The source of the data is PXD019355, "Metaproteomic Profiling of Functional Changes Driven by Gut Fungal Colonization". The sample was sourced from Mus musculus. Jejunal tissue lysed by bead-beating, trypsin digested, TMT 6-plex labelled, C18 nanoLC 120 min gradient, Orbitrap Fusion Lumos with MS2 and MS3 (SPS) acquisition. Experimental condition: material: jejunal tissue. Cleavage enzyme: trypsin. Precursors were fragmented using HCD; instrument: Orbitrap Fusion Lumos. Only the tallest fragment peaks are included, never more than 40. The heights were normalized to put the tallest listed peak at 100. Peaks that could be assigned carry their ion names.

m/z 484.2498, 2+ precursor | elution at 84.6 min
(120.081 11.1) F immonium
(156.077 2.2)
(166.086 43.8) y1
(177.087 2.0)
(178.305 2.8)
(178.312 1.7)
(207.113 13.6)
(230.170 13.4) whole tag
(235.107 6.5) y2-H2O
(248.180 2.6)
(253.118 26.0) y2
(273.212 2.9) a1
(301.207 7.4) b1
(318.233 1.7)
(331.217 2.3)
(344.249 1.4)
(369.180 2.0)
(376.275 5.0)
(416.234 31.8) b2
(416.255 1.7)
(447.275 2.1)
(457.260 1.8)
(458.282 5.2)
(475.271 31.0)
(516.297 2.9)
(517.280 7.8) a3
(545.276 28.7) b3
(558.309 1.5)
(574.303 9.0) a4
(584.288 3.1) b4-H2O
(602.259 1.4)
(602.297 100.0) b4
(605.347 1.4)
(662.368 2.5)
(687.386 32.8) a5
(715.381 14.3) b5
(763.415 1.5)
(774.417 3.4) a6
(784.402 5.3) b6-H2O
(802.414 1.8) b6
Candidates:
1. [TMT6plex]-ADEGISF	almost certain
Chemical formula: C40[13C]4H67N8[15N]O15
Precursor mass error: -1.1 ppm
Explained intensity: 79%
Protein: Peroxiredoxin-1 (Prdx1, P35700)
Location: 121-127